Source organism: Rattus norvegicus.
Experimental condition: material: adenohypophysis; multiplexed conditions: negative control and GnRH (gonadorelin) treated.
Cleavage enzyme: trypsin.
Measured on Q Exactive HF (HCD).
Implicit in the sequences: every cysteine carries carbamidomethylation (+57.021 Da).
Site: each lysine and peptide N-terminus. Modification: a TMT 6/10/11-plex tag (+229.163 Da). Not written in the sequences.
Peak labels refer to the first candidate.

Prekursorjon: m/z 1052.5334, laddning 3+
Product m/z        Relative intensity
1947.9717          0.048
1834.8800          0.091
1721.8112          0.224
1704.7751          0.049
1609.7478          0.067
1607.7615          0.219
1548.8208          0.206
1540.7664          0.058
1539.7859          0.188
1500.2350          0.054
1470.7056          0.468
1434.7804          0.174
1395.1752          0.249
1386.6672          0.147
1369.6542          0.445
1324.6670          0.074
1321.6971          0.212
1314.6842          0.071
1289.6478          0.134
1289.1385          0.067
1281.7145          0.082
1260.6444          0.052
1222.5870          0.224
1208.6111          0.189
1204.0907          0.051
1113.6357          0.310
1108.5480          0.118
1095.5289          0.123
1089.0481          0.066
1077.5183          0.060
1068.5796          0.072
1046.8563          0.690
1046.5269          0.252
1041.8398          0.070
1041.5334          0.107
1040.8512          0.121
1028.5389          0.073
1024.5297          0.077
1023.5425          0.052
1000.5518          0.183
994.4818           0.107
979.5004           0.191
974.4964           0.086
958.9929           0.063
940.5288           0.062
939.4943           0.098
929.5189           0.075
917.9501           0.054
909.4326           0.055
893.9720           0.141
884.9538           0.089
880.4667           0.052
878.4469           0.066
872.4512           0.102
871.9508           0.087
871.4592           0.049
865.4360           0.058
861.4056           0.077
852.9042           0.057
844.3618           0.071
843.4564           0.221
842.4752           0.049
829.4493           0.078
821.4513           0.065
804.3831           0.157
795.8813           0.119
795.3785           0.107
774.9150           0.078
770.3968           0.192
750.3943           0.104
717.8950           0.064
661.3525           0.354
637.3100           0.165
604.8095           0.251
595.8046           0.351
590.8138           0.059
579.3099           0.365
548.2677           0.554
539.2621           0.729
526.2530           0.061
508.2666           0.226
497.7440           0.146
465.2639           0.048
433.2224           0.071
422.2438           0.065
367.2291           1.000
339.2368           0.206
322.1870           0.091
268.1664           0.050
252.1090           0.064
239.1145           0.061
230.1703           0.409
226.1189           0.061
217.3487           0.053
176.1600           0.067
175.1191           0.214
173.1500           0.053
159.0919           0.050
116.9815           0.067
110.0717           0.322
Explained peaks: y1 +R at 175.1191, y2 +F at 322.1870, y3 +W at 508.2666, y4 +E at 637.3100, y5 +I at 750.3943, y6 +Q at 878.4469, y7 +T at 979.5004, y8 +E at 1108.5480, y9 +N at 1222.5870, y10 +F at 1369.6542, y11 +T at 1470.7056, y12 +H at 1607.7615, y12++ at 804.3831, y13 +N at 1721.8112, y13++ at 861.4056, y14 +L at 1834.8800, y14++ at 917.9501, y15 +L at 1947.9717, y15++ at 974.4964, y21++ at 1289.1385, y23++ +PN(+0.98) at 1395.1752, b1 +H at 367.2291, b3 +PN(+0.98) at 579.3099, b6 +GTQ at 865.4360, b6++ at 433.2224, b7 +E at 994.4818, b7++ at 497.7440, b8 +T at 1095.5289, b8++ at 548.2677, b9 +I at 1208.6111, b9++ at 604.8095, b10 +L at 1321.6971, b10++ at 661.3525, b11 +L at 1434.7804, b11++ at 717.8950, b12 +N at 1548.8208, b12++ at 774.9150, b14++ +HT at 893.9720, b16++ +FN at 1024.5297, b17++ +E at 1089.0481, b21++ at 1324.6670, y12-H2O++ at 795.3785, y13-NH3 at 1704.7751, y14-NH3++ at 909.4326, y23-NH3++ at 1386.6672, b8-H2O at 1077.5183, b8-H2O++ at 539.2621, b9-H2O++ at 595.8046, b15-NH3++ at 958.9929, a1 at 339.2368, precursor-H2O+++ at 1046.5269, precursor-NH3+++ at 1046.8563, int(HT) at 239.1145, int(NH) at 252.1090, H immonium at 110.0717, W immonium at 159.0919, cleaved tag at 230.1703, y12-H2O++ M+1 at 795.8813, y21++ M+1 at 1289.6478
Likeliest peptide: HPN(+0.98)GTQETILLNHTFNETQIEWFR [98%]
Calculated monoisotopic mass: 3154.5675 Da
Share of listed intensity explained: 77%
Backbone bonds with an ion: 20 of 23
Measured neutral mass: 3154.578 Da